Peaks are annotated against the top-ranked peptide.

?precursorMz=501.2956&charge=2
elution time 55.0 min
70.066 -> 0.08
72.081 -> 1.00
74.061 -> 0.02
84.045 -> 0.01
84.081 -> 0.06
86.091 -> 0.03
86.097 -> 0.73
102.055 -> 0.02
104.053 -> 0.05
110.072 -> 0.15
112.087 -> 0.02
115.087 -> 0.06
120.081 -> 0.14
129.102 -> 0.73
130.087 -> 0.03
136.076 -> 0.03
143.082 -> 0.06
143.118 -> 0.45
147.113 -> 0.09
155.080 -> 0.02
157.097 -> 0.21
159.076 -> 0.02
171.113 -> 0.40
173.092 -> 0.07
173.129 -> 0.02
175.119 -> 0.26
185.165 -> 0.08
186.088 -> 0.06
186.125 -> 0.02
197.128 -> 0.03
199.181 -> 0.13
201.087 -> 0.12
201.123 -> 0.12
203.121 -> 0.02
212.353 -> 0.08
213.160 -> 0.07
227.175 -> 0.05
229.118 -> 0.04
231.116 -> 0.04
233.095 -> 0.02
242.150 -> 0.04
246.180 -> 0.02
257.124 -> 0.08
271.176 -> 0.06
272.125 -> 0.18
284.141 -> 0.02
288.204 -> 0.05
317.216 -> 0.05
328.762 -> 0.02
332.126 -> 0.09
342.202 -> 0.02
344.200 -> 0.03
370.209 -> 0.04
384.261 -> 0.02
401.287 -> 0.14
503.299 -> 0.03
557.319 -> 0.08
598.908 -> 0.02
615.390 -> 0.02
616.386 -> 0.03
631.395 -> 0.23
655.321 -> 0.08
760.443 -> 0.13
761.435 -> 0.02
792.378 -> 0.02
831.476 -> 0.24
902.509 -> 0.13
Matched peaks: y1 175.119, y2 288.204, y3 401.287, y5 631.395, y6 760.443, y7 831.476, y8 902.509, b2 171.113, b3 242.150, y2-NH3 271.176, y3-NH3 384.261, a2 143.118, internal AA-CO 115.087, internal AA 143.082, internal AE-CO 173.092, internal VL-CO 185.165, internal LI-CO 199.181, internal AE 201.087, internal MV-CO 203.121, internal VL 213.160, internal LI 227.175, internal MV 231.116, internal AAE 272.125, internal AEM 332.126, internal MVL 344.200, imm. V 72.081, imm. E-H2O 84.045, imm. L/I 86.097, imm. E 102.055, imm. M 104.053, imm. R-NH3 112.087
Assignment: VAAEMVLIR, probability 0.99
Monoisotopic mass: 1000.5739 Da
Error: +2.7 ppm
Bond coverage: 7 of 8
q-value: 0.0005
Observed mass: 1000.577 Da

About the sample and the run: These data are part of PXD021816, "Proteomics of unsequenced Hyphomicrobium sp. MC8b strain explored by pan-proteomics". The sample was obtained from Hyphomicrobium sp. MC8b. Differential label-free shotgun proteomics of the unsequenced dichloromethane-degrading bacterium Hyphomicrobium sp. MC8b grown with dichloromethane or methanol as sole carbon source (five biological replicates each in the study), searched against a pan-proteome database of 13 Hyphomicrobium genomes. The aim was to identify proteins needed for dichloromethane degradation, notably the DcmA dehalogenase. Conditions of this sample: strain: MC8b; material: cells; medium: mineral minimal medium; time: exponential phase; genome: PRJEB40967. Enzymatic digestion was performed using trypsin. The peptides were measured on Q Exactive HF.